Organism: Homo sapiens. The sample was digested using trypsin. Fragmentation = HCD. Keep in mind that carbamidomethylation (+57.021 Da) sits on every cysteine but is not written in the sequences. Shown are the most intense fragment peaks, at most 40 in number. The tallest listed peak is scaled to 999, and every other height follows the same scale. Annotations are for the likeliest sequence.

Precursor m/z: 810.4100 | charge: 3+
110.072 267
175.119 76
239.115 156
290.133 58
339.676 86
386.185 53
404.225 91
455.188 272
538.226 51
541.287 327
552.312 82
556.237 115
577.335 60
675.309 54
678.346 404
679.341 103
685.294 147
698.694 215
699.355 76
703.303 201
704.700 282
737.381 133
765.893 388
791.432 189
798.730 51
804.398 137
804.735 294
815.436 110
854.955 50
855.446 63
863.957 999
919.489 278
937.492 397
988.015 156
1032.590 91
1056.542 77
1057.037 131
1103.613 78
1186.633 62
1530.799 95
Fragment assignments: y1 +R = 175.12, y3 +QT = 404.23, y4 +H = 541.29, y5 +H = 678.35, y5^2 = 339.68, y6 +I = 791.43, y7 +Q = 919.49, y9 +AI = 1103.61, y9^2 = 552.31, y13^2 = 737.38, y14 +G = 1530.80, y14^2 = 765.89, y15^2 +V = 815.44, y16^2 +P = 863.96, y17^2 +F = 937.49, y18^2 +T = 988.02, y19^2 +H = 1056.54, y19^3 = 704.70, b3 +WMH = 455.19, b4 +T = 556.24, b5 +F = 703.30, y16-18^2 = 854.96, y16-17^2 = 855.45, b4-18 = 538.23, b5-18 = 685.29, a2 = 290.13, a5 = 675.31, precursor-18^3 = 804.40, precursor-17^3 = 804.74, HT internal = 239.12, HTF internal = 386.19, immonium H = 110.07, y19^2 M+1 = 1057.04
Assignment: WMHTFPVGPSGEAIQIHHQTR, probability 0.99
Modifications: none
Formula: C109H161N33O29S
Calculated mass: 2428.1859 Da
Precursor mass error: +9.2 ppm
Protein: GATOR1 complex protein DEPDC5 (DEPDC5, O75140)